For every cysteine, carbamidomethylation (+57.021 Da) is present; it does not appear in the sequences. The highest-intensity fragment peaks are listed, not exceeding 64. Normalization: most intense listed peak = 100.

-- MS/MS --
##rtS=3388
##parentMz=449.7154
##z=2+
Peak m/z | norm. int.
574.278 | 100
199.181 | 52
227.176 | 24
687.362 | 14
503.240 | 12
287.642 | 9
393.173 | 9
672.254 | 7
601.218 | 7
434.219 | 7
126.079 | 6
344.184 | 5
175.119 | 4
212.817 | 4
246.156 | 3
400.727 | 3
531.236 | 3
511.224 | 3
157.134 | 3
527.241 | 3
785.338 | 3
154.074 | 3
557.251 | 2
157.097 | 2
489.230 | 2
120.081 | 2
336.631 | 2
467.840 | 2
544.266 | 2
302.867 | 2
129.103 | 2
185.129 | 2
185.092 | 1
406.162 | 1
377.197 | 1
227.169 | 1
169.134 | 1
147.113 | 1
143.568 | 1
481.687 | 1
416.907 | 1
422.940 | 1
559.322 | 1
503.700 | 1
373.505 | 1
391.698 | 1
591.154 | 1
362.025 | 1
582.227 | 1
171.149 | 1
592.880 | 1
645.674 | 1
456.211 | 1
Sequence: LLGAS(+79.97)MAR
Certainty: moderate
Other contenders: LLAGS(+79.97)MAR [very weak]
Precursor neutral mass: 897.416 Da
Assigned peaks, taking the likeliest candidate: y1 175.12, a2 199.18, b2 227.18, y2 246.16, y6-H3PO4^2 287.64, y6^2 336.63, y7-H3PO4^2 344.18, y3 377.20, y7^2 393.17, precursor-H3PO4^2 400.73, y6-H3PO4 574.28, y6 672.25, y7-H3PO4 687.36, y7 785.34

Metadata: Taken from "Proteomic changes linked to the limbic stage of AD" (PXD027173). The sample comes from Homo sapiens. Sample conditions: material: brain tissue, entorhinal cortex; clinical group: Alzheimer's disease (Braak stage III-IV); extract: Fe(III)-IMAC phosphopeptide enrichment. Enzymatic digestion was performed using trypsin. Acquisition details: instrument Q Exactive HF, fragmentation HCD.